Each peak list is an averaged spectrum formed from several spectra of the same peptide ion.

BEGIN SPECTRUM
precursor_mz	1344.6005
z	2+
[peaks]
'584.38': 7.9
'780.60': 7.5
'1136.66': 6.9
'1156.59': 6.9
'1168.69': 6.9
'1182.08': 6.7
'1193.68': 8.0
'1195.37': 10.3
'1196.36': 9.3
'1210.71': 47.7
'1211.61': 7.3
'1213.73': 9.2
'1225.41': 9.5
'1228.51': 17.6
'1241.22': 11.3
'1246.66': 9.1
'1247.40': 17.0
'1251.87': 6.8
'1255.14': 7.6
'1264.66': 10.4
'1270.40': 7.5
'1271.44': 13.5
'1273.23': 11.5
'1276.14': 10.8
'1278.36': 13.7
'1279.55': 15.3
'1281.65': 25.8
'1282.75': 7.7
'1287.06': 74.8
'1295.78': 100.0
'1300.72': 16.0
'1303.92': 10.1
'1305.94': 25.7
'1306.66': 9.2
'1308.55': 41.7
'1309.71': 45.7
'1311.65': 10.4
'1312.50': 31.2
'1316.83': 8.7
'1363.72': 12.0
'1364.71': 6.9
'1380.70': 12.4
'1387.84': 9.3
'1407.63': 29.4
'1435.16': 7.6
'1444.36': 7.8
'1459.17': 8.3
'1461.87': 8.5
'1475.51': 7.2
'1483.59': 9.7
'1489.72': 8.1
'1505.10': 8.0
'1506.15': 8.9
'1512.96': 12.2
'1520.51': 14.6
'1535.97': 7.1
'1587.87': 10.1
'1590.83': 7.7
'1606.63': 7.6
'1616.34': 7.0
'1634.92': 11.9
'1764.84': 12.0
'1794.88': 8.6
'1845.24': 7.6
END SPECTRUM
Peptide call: DIQNINQNNNIVGS[Phospho]DQGDDIFFK - 0.90
Mods: phosphorylation on S14
Chemical formula: C111H171N32O44P
Bonds covered: 5 of 22
Annotation:
* 584.38 = b(5)
* 1168.69 = b(10)
* 1210.71 = y(11)-H3PO4
* 1211.61 = y(11)-H3PO4 13C
* 1264.66 = b(11)-NH3
* 1281.65 = b(11)
* 1282.75 = b(11) 13C
* 1287.06 = y(22)(2+)
* 1295.78 = precursor-H3PO4(2+)
* 1308.55 = y(11)
* 1309.71 = y(12)-H3PO4
* 1363.72 = b(12)-NH3
* 1364.71 = b(12)-NH3 13C
* 1380.70 = b(12)
* 1407.63 = y(12)
* 1764.84 = y(16)-H3PO4

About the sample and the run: The sample derives from Plasmodium falciparum. Fragmentation used: CID. Fragment m/z values are accurate only to about 0.5.